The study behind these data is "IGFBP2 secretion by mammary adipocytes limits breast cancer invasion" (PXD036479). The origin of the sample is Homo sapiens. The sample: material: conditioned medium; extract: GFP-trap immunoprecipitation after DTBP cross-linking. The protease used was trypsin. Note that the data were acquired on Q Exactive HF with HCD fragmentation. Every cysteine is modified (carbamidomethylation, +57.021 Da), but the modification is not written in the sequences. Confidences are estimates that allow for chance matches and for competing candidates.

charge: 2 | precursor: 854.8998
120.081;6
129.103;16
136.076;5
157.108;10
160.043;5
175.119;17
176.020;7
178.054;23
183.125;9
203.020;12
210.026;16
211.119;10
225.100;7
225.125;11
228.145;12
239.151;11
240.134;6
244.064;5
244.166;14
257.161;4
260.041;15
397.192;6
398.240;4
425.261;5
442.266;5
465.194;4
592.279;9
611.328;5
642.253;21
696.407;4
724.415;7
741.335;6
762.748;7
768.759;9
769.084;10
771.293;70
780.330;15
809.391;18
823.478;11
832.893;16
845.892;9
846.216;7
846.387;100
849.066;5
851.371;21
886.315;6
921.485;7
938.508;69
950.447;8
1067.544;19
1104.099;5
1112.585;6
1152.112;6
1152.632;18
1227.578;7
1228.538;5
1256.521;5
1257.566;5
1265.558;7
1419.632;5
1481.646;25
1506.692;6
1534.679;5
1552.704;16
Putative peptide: RAPQTGIVDECCFR, confident
Formula: C70H113N23O23S2
Monoisotopic mass: 1707.7821 Da
Matched intensity: 55%
Cleavages seen: 10 of 13
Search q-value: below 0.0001
Protein match: Insulin-like growth factor 1 (IGF1, P05019)
Protein positions: 85-98
Fragment assignments: 120.081 immonium F | 157.108 y1-H2O | 175.119 y1 | 211.119 b2-NH3 | 228.145 b2 | 465.194 y3-NH3 | 611.328 b6 | 642.253 y4 | 724.415 b7 | 741.335 y12^2+ | 771.293 y5 | 823.478 b8 | 845.892 p-H2O^2+ | 846.387 p-NH3^2+ | 886.315 y6 | 921.485 b9-NH3 | 938.508 b9 | 1067.544 b10 | 1227.578 b11 | 1256.521 y10 | 1481.646 y12 | 1506.692 a13 | 1534.679 b13 | 1552.704 y13